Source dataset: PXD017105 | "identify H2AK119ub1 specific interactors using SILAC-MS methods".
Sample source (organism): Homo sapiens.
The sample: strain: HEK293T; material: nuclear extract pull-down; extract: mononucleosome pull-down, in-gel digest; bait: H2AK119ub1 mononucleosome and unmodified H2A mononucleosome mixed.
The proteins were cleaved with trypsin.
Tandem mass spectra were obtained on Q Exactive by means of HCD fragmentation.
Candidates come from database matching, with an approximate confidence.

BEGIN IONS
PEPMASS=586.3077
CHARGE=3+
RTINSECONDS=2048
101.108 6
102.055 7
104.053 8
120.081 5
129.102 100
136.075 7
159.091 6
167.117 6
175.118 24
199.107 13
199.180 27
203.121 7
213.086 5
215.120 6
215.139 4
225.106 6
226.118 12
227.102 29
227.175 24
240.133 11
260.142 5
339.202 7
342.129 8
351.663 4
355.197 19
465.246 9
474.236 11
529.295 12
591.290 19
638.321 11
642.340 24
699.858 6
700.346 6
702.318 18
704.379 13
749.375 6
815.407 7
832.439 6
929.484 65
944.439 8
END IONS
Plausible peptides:
- KMVDPEKPQLGMIDR, 99%
PTMs: none; Elemental formula: C75H129N21O23S2; Calculated mass: 1755.9012 Da; Bond coverage: 9 of 14; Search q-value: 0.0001; Species: Homo sapiens; Neutral mass: 1755.901 Da; Stretches of unproven order: K1-M2, P5-E6, G11-D14
Fragment ions: 175.118 [y1], 591.290 [y5], 704.379 [y6], 832.439 [y7], 929.484 [y8], 465.246 [y8²⁺], 529.295 [y9²⁺], 642.340 [y11²⁺], 699.858 [y12²⁺], 260.142 [b2], 474.236 [b4], 815.407 [y7-NH3], 101.108 [a1], 339.202 [PQL internal], 342.129 [DPE internal], 355.197 [PEK internal], 102.055 [immonium E], 104.053 [immonium M]